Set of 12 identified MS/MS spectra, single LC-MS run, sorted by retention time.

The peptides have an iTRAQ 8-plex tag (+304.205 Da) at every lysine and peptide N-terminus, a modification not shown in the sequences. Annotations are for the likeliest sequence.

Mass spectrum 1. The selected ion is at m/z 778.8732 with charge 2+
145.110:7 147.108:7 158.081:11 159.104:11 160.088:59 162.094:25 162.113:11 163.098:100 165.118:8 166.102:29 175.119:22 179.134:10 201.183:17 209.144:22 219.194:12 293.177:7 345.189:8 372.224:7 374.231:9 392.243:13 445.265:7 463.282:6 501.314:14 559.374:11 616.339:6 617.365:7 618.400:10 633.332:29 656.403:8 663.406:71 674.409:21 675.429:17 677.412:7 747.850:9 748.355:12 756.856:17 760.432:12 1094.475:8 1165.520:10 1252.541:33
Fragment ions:
m/z 175.119: y1
m/z 633.332: y7
m/z 748.355: y8
m/z 1094.475: y12
m/z 1165.520: y13
m/z 392.243: b1
m/z 463.282: b2
m/z 445.265: b2-H2O
Rank 1: SAGSSDDSSGGGLR
Confidence in the match: 0.90
Chemical formula: C53[13C]7H101N20[15N]O27 | Calculated monoisotopic mass: 1555.7381 Da | Neutral mass: 1555.732 Da | Stretches of unproven order: G3-D6, S8-L13

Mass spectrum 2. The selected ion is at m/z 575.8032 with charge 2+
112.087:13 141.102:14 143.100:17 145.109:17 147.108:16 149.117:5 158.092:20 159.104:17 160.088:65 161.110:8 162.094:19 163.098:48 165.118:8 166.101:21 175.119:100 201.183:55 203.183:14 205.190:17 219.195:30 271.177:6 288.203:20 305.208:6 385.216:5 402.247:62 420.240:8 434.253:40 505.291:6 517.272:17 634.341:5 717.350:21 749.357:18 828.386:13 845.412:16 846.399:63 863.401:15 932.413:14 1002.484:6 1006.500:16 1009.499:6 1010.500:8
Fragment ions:
m/z 175.119: y1
m/z 288.203: y2
m/z 402.247: y3
m/z 517.272: y4
m/z 717.350: y6
m/z 434.253: b1
m/z 505.291: b2
m/z 634.341: b3
m/z 749.357: b4
m/z 863.401: b5
m/z 158.092: y1-NH3
m/z 271.177: y2-NH3
m/z 385.216: y3-NH3
m/z 112.087: Imm-R-NH3
Rank 1: EAEDNIR
Confidence in the match: 0.99
Chemical formula: C40[13C]7H79N14[15N]O18 | Calculated monoisotopic mass: 1149.5933 Da | Neutral mass: 1149.592 Da | Stretches of unproven order: none

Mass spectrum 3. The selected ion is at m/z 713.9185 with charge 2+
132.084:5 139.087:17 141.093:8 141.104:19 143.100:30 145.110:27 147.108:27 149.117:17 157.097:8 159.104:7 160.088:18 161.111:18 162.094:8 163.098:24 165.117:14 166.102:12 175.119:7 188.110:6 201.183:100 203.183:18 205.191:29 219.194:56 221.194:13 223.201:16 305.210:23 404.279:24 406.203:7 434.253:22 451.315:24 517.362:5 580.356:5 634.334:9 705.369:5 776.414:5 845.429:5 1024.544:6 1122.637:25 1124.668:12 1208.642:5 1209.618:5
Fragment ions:
m/z 451.315: y1
m/z 434.253: b1
m/z 634.334: b3
m/z 705.369: b4
m/z 776.414: b5
m/z 845.429: b6-H2O
m/z 305.210: whole tag
Rank 1: EAEAASIK
Confidence in the match: 0.90
Chemical formula: C48[13C]14H107N15[15N]2O20 | Calculated monoisotopic mass: 1425.8289 Da | Neutral mass: 1425.822 Da | Stretches of unproven order: A2-E3, S6-I7

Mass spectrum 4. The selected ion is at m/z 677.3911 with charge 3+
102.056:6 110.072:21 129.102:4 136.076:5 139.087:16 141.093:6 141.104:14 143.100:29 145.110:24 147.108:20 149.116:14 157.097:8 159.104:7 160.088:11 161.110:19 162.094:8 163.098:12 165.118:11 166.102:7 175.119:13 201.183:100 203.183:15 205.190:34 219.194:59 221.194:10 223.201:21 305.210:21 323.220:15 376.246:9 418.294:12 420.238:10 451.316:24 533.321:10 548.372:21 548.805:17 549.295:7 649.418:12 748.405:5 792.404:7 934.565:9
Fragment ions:
m/z 451.316: y1
m/z 548.372: y2
m/z 934.565: y6
m/z 420.238: b1
m/z 548.805: b4 2+
m/z 102.056: Imm-E
m/z 305.210: whole tag
Rank 1: DKEDPFAAPK
Confidence in the match: 0.90
Chemical formula: C71[13C]21H148N21[15N]3O26 | Calculated monoisotopic mass: 2029.1612 Da | Neutral mass: 2029.151 Da | Stretches of unproven order: K2-D4, P5-A8

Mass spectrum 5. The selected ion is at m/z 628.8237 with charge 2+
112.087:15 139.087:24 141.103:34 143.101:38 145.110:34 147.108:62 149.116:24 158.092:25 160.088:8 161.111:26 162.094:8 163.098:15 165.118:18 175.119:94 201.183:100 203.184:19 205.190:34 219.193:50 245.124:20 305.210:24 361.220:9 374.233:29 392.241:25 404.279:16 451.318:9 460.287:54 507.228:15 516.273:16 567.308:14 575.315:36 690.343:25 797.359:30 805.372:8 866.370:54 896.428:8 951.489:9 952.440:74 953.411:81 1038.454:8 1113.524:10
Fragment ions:
m/z 175.119: y1
m/z 361.220: y3
m/z 460.287: y4
m/z 575.315: y5
m/z 690.343: y6
m/z 805.372: y7
m/z 567.308: b2
m/z 797.359: b4
m/z 896.428: b5
m/z 158.092: y1-NH3
m/z 245.124: y2-NH3
m/z 112.087: Imm-R-NH3
m/z 305.210: whole tag
Rank 1: FDDDVVSR
Confidence in the match: 0.99
Chemical formula: C47[13C]7H85N14[15N]O19 | Calculated monoisotopic mass: 1255.6351 Da | Neutral mass: 1255.633 Da | Stretches of unproven order: V6-S7

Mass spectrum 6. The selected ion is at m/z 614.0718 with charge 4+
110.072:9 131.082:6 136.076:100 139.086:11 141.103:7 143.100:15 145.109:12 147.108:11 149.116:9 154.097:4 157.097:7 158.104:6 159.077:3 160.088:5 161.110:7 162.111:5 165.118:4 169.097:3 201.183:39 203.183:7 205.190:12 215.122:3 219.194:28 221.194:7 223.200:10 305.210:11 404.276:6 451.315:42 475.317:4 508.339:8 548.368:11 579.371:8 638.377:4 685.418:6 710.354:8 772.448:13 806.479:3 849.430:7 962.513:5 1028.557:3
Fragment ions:
m/z 451.315: y1
m/z 685.418: y3
m/z 772.448: y4
m/z 849.430: b5
m/z 962.513: b6
m/z 710.354: b11 2+
m/z 136.076: Imm-Y
m/z 305.210: whole tag
Rank 1: SGREDIPDTSGYVSAYK
Confidence in the match: 0.90
Chemical formula: C93[13C]14H169N27[15N]2O36 | Calculated monoisotopic mass: 2452.2695 Da | Neutral mass: 2452.258 Da | Stretches of unproven order: S1-D5, P7-G11, Y12-V13, A15-Y16

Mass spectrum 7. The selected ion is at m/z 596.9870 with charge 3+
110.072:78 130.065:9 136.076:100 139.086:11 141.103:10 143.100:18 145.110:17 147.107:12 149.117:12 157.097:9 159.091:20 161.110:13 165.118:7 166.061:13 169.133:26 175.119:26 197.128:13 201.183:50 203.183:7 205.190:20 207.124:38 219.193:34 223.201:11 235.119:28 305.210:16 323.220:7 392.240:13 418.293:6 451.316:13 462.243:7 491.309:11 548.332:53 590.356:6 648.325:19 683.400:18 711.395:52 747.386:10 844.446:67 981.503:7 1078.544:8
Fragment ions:
m/z 175.119: y1
m/z 462.243: y3
m/z 648.325: y4
m/z 747.386: y5
m/z 844.446: y6
m/z 981.503: y7
m/z 1078.544: y8
m/z 392.240: b1
m/z 491.309: b2
m/z 548.332: b3
m/z 711.395: b4
m/z 683.400: a4
m/z 157.097: int. VG
m/z 169.133: int. PV-CO
m/z 197.128: int. PV
m/z 207.124: int. PH-CO
m/z 235.119: int. PH
m/z 110.072: Imm-H
m/z 136.076: Imm-Y
m/z 159.091: Imm-W
m/z 305.210: whole tag
Rank 1: SVGYPHPVWTWR
Confidence in the match: 0.99
Chemical formula: C79[13C]7H121N22[15N]O19 | Calculated monoisotopic mass: 1787.9414 Da | Neutral mass: 1787.939 Da | Stretches of unproven order: T10-W11

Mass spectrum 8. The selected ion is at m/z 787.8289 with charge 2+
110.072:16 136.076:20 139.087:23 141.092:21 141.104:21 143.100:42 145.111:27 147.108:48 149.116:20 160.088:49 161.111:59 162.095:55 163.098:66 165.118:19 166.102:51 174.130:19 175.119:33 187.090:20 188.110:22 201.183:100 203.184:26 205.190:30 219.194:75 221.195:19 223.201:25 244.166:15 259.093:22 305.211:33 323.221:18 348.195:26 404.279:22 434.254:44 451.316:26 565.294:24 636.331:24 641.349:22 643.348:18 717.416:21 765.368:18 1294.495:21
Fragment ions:
m/z 434.254: b1
m/z 565.294: b2
m/z 636.331: b3
m/z 765.368: b4
m/z 1294.495: b9-H2O
m/z 305.211: whole tag
Rank 1: EMAEDDDDSFP
Confidence in the match: 0.90
Chemical formula: C58[13C]7H95N14[15N]O28S | Calculated monoisotopic mass: 1573.6397 Da | Neutral mass: 1573.643 Da | Stretches of unproven order: D5-P11

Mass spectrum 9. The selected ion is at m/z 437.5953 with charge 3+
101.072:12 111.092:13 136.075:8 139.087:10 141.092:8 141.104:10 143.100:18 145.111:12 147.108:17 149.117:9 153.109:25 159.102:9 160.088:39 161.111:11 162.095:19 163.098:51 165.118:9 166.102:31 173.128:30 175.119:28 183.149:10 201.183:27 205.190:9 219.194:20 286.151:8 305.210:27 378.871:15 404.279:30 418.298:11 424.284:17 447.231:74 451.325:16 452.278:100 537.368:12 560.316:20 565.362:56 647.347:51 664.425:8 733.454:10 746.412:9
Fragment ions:
m/z 175.119: y1
m/z 447.231: y4
m/z 560.316: y5
m/z 647.347: y6
m/z 746.412: y7
m/z 452.278: b1
m/z 565.362: b2
m/z 664.425: b3
m/z 286.151: y2-NH3
m/z 733.454: b4-H2O
m/z 424.284: a1
m/z 537.368: a2
m/z 101.072: Imm-Q
m/z 305.210: whole tag
Rank 1: FLVSLGSQR
Confidence in the match: 0.99
Chemical formula: C52[13C]7H99N16[15N]O16 | Calculated monoisotopic mass: 1309.7661 Da | Neutral mass: 1309.764 Da | Stretches of unproven order: G6-Q8

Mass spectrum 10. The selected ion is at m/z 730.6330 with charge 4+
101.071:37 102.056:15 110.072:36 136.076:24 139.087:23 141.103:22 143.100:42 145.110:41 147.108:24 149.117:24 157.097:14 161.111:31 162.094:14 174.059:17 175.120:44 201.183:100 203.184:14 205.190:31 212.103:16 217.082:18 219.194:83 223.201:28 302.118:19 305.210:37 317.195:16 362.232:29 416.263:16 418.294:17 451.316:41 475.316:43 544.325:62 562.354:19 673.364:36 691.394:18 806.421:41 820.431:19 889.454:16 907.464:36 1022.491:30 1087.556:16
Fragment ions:
m/z 175.120: y1
m/z 317.195: y3
m/z 416.263: y4
m/z 544.325: y6
m/z 673.364: y7
m/z 820.431: y8
m/z 1022.491: y10
m/z 362.232: b1
m/z 475.316: b2
m/z 562.354: b3
m/z 691.394: b4
m/z 806.421: b5
m/z 907.464: b6
m/z 889.454: b6-H2O
m/z 101.071: Imm-Q
m/z 102.056: Imm-E
Rank 1: GLSEDTTDQTLKDSFEGAVAAR
Confidence in the match: 0.99
Chemical formula: C110[13C]14H203N33[15N]2O45 | Calculated monoisotopic mass: 2918.5083 Da | Neutral mass: 2918.503 Da | Stretches of unproven order: T7-K12, D13-S14, G17-A18

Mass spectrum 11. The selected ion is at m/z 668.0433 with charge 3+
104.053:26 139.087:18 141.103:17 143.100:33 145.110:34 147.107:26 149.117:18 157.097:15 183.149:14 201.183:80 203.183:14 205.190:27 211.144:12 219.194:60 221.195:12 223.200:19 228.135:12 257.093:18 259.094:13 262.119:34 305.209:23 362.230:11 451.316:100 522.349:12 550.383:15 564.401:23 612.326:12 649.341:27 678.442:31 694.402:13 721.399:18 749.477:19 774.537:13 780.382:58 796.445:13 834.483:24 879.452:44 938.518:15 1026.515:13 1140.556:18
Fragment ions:
m/z 451.316: y1
m/z 550.383: y2
m/z 678.442: y4
m/z 749.477: y5
m/z 649.341: b4
m/z 780.382: b5
m/z 879.452: b6
m/z 1026.515: b7
m/z 1140.556: b8
m/z 104.053: Imm-M
m/z 305.209: whole tag
Rank 1: DASAMVFNLAGAVK
Confidence in the match: 0.99
Chemical formula: C75[13C]14H148N22[15N]2O25S | Calculated monoisotopic mass: 2001.1179 Da | Neutral mass: 2001.108 Da | Stretches of unproven order: D1-A4, G11-A12
Probably co-isolated: GYSIAAAFGSPIIK (3+), giving y2 564.401, b3 612.326, y4 774.537, b5 796.445, b7 938.518

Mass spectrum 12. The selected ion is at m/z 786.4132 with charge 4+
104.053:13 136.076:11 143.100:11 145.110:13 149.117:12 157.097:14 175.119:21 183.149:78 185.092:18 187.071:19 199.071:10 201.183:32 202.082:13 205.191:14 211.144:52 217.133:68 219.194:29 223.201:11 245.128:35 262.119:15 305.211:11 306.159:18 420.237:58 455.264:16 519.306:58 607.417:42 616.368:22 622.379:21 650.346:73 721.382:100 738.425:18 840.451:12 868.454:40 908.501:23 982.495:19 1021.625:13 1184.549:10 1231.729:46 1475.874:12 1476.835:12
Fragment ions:
m/z 175.119: y1
m/z 607.417: y2
m/z 908.501: y5
m/z 1231.729: y8
m/z 616.368: y8 2+
m/z 738.425: y10 2+
m/z 420.237: b1
m/z 519.306: b2
m/z 650.346: b3
m/z 721.382: b4
m/z 868.454: b5
m/z 982.495: b6
m/z 1184.549: b8
m/z 840.451: a5
m/z 157.097: int. SP-CO
m/z 183.149: int. PL-CO
m/z 185.092: int. SP
m/z 187.071: int. GE
m/z 202.082: int. NS
m/z 211.144: int. PL
m/z 217.133: int. PF-CO
m/z 245.128: int. PF
m/z 262.119: int. FN
m/z 455.264: int. PLPF
m/z 104.053: Imm-M
m/z 305.211: whole tag
Rank 1: DVMAFNSDGESPLPFPIIADDKR
Confidence in the match: 0.99
Chemical formula: C126[13C]14H220N34[15N]2O43S | Calculated monoisotopic mass: 3141.6266 Da | Neutral mass: 3141.624 Da | Stretches of unproven order: S7-D8, G9-L13, P14-F15, P16-I18, A19-D21

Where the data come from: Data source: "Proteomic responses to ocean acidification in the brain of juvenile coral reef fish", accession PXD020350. The biological source of the sample is Acanthochromis polyacanthus. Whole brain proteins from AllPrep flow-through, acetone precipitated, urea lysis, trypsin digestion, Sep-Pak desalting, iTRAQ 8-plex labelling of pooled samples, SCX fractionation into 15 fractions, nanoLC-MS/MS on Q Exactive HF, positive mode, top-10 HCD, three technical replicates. Sample details: material: whole brain; time: juvenile, 5 weeks old; extract: protein, tryptic peptides, SCX fractionated; mixed channels: control and elevated CO2 (short-term, long-term, inter-generational) for sensitive and tolerant parental phenotypes. Protease: trypsin. Acquisition was done on Q Exactive HF.